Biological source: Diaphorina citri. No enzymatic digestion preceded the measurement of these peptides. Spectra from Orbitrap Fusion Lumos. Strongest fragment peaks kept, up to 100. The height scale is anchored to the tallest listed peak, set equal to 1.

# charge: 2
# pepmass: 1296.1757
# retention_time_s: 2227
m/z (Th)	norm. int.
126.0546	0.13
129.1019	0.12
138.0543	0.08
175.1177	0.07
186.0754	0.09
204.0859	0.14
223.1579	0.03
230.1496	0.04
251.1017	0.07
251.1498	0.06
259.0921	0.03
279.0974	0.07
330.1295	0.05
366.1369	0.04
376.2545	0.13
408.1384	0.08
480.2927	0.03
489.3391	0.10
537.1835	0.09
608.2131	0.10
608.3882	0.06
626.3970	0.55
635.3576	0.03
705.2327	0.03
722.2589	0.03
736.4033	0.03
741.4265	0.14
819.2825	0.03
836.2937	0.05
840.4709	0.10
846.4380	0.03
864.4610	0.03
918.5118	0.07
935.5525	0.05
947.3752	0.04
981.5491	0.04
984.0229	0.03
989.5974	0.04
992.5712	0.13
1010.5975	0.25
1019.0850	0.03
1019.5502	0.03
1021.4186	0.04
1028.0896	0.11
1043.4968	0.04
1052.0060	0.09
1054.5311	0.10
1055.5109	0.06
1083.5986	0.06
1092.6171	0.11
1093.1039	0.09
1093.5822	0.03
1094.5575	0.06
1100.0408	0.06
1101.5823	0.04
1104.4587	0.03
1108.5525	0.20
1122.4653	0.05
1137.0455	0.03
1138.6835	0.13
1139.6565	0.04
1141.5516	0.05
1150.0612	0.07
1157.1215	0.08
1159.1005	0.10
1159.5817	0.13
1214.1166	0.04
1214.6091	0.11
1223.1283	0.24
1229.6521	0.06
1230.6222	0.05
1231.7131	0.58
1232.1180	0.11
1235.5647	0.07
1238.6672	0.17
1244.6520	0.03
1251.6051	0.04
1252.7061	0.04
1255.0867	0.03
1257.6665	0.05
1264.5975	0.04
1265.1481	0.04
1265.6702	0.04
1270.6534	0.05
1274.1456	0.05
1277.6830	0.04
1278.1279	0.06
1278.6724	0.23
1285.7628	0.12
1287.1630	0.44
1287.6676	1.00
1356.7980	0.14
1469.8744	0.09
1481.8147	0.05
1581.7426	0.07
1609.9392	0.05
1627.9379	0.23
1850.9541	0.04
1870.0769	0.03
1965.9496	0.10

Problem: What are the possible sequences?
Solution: DYEEANNKGTLAFKGLVDHLTKK
Certainty: 99%

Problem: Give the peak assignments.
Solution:
376.25 → y3+
489.34 → y4+
626.40 → y5+
741.43 → y6+
1010.60 → y9+
1138.68 → y10+
1285.76 → y11+
1356.80 → y12+
1469.87 → y13+
1627.94 → y15+
1870.08 → y17+
935.55 → y17++
992.57 → y18++
1028.09 → y19++
1092.62 → y20++
1157.12 → y21++
1238.67 → y22++
279.10 → b2+
408.14 → b3+
537.18 → b4+
608.21 → b5+
722.26 → b6+
836.29 → b7+
1021.42 → b9+
1122.47 → b10+
1235.56 → b11+
1581.74 → b14+
1850.95 → b17+
1965.95 → b18+
1052.01 → b19++
1108.55 → b20++
1223.13 → b22++
129.10 → y1-H2O+
608.39 → y5-H2O+
1609.94 → y15-H2O+
1019.09 → y19-H2O++
1083.60 → y20-H2O++
1229.65 → y22-H2O++
705.23 → b6-NH3+
819.28 → b7-NH3+
947.38 → b8-NH3+
1104.46 → b10-H2O+
1043.50 → b19-NH3++
1100.04 → b20-NH3++
1150.06 → b21-H2O++
1214.12 → b22-H2O++
1214.61 → b22-NH3++
251.10 → a2+
1287.16 → precursor-H2O++
1287.67 → precursor-NH3++
230.15 → int. TK
251.15 → int. HL
259.09 → int. EE
330.13 → int. EEA
480.29 → int. HLTK

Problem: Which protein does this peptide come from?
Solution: Glutathione S-transferase GST-7 (GST-7, A0A482LU55), residues 194 to 216 (not unique: other genes encoding it, 1).

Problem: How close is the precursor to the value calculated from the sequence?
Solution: Referenced to the computed m/z of 1296.1768, the error is -0.9 ppm.

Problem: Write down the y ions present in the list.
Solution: y3, y4, y5, y6, y9, y10, y11, y12, y13, y15, y17, y18, y19, y20, y21 and y22.

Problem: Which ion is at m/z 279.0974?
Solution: The peak at m/z 279.0974 is assigned to b2+, which represents the first 2 residues (DY), charge 1+.